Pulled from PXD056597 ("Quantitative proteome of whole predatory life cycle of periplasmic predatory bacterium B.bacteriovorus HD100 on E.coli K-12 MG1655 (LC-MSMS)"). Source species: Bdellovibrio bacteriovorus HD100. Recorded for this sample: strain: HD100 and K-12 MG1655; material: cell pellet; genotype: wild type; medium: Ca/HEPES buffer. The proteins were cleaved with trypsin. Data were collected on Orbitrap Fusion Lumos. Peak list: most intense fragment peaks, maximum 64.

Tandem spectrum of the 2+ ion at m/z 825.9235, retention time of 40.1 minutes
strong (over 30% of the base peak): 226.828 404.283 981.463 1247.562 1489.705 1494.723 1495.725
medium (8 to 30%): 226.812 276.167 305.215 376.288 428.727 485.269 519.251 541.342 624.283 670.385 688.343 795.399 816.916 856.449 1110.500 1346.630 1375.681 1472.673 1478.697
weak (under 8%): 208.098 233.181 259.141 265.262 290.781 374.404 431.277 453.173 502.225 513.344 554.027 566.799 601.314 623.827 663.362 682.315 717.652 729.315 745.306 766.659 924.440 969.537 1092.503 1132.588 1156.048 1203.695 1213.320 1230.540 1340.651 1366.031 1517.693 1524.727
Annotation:
276.167	y_2 +TR
519.251	y_4 +NE
682.315	y_5 +Y
795.399	y_6 +L
924.440	y_7 +E
981.463	y_8 +G
1110.500	y_9 +E
1247.562	y_10 +H
624.283	y_10 2+
404.283	b_1 +[+304.2071]-V
541.342	b_2 +H
670.385	b_3 +E
856.449	b_5 +GE
428.727	b_5 2+
969.537	b_6 +L
485.269	b_6 2+
1132.588	b_7 +Y
566.799	b_7 2+
623.827	b_8 2+ +N
1375.681	b_9 +E
688.343	b_9 2+
259.141	y_2-NH3
502.225	y_4-NH3
1092.503	y_9-H2O
1230.540	y_10-NH3
376.288	a_1
513.344	a_2
816.916	p-H2O 2+
453.173	internal-HEGE
305.215	cleaved tag
Candidates, best first:
* [+304.2071]-VHEGELYNETR	0.99
Mods: a TMTpro tag on the N-terminus
Elemental formula: C65[13C]7H112N18[15N]2O24
Matched intensity: 57%
Cleavages seen: 9 of 10
Taxon: Bdellovibrio bacteriovorus
Measured neutral mass: 1649.832 Da
Order not shown by the fragments: T10-R11